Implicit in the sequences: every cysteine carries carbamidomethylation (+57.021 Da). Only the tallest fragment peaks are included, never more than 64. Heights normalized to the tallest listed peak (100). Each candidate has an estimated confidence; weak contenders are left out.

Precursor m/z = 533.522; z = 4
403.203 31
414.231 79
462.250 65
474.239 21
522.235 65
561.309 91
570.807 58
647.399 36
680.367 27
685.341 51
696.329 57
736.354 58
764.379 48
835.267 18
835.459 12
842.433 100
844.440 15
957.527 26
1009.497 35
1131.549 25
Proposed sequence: INPHVMAGGNANISVGHIDSK
Posterior probability: 90%
Close rivals: none in contention
Elemental formula: C90H147N29O29S
Calculated monoisotopic mass: 2130.0640 Da
Cleavages seen: 5 of 20
Protein match: Diaminopimelate decarboxylase (lysA, A0A1M5PYZ0)
Residues: 134-154
Species: Flavobacterium johnsoniae
Residues whose order the peaks leave open: N2-H4, M6-N10, A11-I13, S14-K21
Peaks accounted for: 842.433 y8 | 570.807 y11++ | 1009.497 y20++ | 462.250 b4 | 561.309 b5 | 414.231 NISV internal

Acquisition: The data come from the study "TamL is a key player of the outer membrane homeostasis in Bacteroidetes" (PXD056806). The sample analysed here came from Flavobacterium johnsoniae. Experimental condition: medium: CYE medium. The proteins underwent trypsin digestion. Acquisition was done on timsTOF Pro.